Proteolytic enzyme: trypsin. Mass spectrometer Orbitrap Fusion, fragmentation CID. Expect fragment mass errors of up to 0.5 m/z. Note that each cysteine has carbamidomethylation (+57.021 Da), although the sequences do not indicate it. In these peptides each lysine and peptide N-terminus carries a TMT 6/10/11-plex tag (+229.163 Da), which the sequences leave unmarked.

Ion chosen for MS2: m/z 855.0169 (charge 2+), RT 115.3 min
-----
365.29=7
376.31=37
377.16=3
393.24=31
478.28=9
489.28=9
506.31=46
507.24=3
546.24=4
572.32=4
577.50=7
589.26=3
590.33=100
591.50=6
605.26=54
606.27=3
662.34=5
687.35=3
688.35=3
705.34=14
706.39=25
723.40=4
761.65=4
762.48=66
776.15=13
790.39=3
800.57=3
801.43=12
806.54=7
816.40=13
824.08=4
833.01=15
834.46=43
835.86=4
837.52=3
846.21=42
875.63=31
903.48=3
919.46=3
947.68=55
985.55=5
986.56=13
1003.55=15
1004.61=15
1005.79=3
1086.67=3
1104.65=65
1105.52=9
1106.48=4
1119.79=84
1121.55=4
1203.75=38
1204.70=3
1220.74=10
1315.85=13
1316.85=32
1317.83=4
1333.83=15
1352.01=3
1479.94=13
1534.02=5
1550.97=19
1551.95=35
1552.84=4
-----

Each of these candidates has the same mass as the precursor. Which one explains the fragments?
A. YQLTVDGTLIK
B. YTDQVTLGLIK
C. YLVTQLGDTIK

C fits best. Looking at matched b and y ions, we get 8 for A, 6 for B and 20 for C.

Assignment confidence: near certain, 99%
Peak labels: [(590.33, "y(3)"), (1119.79, "b(8)"), (762.48, "y(5)"), (1104.65, "y(8)"), (947.68, "b(6)"), (605.26, "b(3)"), (506.31, "b(2)"), (834.46, "b(5)"), (846.21, "prec-H2O^2"), (1203.75, "y(9)"), (376.31, "y(1)"), (1316.85, "y(10)"), (875.63, "y(6)"), (393.24, "b(1)"), (706.39, "b(4)"), (1004.61, "b(7)"), (1333.83, "b(10)"), (1003.55, "y(7)"), (705.34, "y(4)"), (816.40, "b(5)-H2O"), (986.56, "b(7)-H2O or y(7)-NH3"), (1315.85, "b(10)-H2O"), (1220.74, "b(9)"), (489.28, "y(2)"), (478.28, "a(2)"), (1105.52, "y(8) 13C"), (365.29, "a(1)"), (806.54, "a(5)"), (577.50, "a(3)"), (591.50, "y(3) 13C"), (985.55, "y(7)-H2O"), (1317.83, "y(10) 13C"), (572.32, "y(3)-H2O"), (1086.67, "y(8)-H2O"), (687.35, "y(4)-H2O"), (1005.79, "b(7) 13C"), (377.16, "y(1) 13C"), (1204.70, "y(9) 13C"), (606.27, "b(3) 13C"), (507.24, "b(2) 13C")]